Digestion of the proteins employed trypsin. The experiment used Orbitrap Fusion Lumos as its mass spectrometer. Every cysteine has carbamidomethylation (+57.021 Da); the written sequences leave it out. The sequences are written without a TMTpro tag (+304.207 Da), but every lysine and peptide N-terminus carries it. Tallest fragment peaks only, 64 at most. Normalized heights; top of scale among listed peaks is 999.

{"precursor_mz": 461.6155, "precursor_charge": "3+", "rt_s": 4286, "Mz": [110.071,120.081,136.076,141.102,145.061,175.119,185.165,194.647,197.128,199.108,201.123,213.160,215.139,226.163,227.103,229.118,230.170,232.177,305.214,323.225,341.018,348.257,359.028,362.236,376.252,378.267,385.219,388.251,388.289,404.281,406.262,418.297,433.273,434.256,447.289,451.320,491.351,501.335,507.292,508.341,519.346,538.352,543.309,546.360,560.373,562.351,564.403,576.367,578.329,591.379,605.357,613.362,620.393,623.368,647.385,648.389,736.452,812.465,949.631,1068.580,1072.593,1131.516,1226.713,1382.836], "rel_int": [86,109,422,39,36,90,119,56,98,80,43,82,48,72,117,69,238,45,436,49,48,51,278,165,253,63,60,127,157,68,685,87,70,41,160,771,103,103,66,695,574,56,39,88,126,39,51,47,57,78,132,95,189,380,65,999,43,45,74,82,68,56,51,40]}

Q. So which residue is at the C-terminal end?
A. Residue: lysine (K).

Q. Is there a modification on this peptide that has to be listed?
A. No modifications to list.

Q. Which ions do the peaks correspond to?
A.
m/z 451.320: y1
m/z 508.341: y2
m/z 305.214: cleaved tag
m/z 376.252: b1
m/z 447.289: b2
m/z 560.373: b3
m/z 226.163: y1²⁺
m/z 348.257: a1
m/z 1382.836: precursor

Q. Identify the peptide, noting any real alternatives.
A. AALPSMGK
Conf.: highly likely